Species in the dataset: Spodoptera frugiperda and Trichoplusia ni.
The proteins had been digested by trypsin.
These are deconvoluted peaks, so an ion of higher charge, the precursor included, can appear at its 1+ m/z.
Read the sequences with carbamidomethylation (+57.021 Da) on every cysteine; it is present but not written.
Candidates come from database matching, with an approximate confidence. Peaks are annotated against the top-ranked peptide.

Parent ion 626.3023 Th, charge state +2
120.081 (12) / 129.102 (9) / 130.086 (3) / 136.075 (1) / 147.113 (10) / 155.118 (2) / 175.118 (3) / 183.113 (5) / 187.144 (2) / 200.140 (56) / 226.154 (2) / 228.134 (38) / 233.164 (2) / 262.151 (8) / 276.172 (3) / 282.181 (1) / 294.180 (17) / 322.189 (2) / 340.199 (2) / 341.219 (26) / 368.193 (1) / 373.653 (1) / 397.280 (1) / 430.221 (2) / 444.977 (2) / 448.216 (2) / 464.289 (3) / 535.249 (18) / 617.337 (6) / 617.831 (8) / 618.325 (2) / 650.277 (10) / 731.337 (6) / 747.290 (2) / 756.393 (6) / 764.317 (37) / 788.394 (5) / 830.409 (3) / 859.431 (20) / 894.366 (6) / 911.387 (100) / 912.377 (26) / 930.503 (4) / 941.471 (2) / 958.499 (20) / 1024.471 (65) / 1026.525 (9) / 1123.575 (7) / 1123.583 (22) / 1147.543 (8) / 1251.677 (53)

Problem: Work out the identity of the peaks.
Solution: y1 +R = 175.118 | y2 +S = 262.151 | y4 +GE = 448.216 | y5 +S = 535.249 | y6 +D = 650.277 | y7 +N = 764.317 | y8 +F = 911.387 | y9 +I = 1024.471 | b2 +NL = 228.134 | b3 +I = 341.219 | y7-NH3 = 747.290 | y7-H2O^2 = 373.653 | y8-NH3 = 894.366 | a2 = 200.140 | imm(F) = 120.081

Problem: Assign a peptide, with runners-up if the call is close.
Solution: NLIFNDSGESR [99%]